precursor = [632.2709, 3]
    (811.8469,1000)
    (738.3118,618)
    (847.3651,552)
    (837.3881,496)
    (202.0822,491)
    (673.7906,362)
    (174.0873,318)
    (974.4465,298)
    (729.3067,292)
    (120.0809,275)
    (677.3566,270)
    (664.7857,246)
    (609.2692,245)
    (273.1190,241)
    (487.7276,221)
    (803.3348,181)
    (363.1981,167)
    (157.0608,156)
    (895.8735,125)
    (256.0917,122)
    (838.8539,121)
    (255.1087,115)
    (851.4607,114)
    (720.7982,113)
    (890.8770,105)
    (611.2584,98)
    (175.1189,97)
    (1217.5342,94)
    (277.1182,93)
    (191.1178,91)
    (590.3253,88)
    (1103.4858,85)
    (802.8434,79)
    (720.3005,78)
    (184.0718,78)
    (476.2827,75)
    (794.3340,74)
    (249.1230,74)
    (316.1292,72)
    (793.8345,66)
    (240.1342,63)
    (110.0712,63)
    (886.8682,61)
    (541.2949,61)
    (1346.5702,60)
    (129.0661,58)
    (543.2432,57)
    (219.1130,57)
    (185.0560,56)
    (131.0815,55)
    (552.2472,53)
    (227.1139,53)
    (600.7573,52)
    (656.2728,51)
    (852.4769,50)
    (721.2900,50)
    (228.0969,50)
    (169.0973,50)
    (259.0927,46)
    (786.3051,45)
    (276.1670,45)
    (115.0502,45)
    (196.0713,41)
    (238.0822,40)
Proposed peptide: NSAFEENEHC(cam)SNLSTR
Estimated probability: 0.99
Modifications: carbamidomethylation on C10
Elemental formula: C75H115N25O31S
Error: -0.1 ppm
Explained intensity: 83%
Bonds covered: 15 of 15
Measured neutral mass: 1893.791 Da
Residues the ladder does not order: none
Peak labels:
    (811.8469,1000) y13(2+)
    (738.3118,618) y12(2+)
    (847.3651,552) y14(2+)
    (837.3881,496) y7
    (202.0822,491) b2
    (673.7906,362) y11(2+)
    (174.0873,318) a2
    (974.4465,298) y8
    (729.3067,292) y12-H2O(2+)
    (120.0809,275) Imm-F
    (677.3566,270) y6
    (664.7857,246) y11-H2O(2+)
    (609.2692,245) y10(2+)
    (273.1190,241) b3
    (487.7276,221) y8(2+)
    (803.3348,181) y13-NH3(2+)
    (363.1981,167) y3
    (157.0608,156) ?
    (895.8735,125) ?
    (256.0917,122) b3-NH3
    (838.8539,121) y14-NH3(2+)
    (255.1087,115) b3-H2O
    (851.4607,114) ?
    (720.7982,113) ?
    (890.8770,105) y15(2+)
    (611.2584,98) ?
    (175.1189,97) y1
    (1217.5342,94) y10
    (277.1182,93) int(FE)
    (191.1178,91) int(AF-CO)
    (590.3253,88) y5
    (1103.4858,85) y9
    (802.8434,79) y13-H2O(2+)
    (720.3005,78) ?
    (184.0718,78) b2-H2O
    (476.2827,75) y4
    (794.3340,74) ?
    (249.1230,74) int(FE-CO)
    (316.1292,72) ?
    (793.8345,66) ?
    (240.1342,63) ?
    (110.0712,63) Imm-H
    (886.8682,61) ?
    (541.2949,61) ?
    (1346.5702,60) y11
    (129.0661,58) ?
    (543.2432,57) y9-H2O(2+)
    (219.1130,57) int(AF)
    (185.0560,56) b2-NH3
    (131.0815,55) ?
    (552.2472,53) y9(2+)
    (227.1139,53) ?
    (600.7573,52) y10-NH3(2+)
    (656.2728,51) ?
    (852.4769,50) ?
    (721.2900,50) ?
    (228.0969,50) ?
    (169.0973,50) ?
    (259.0927,46) int(EE)
    (786.3051,45) ?
    (276.1670,45) y2
    (115.0502,45) ?
    (196.0713,41) ?
    (238.0822,40) ?

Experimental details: Conditions of this sample: run type: standard. Fragmentation used: HCD. The peptides are synthetic standards.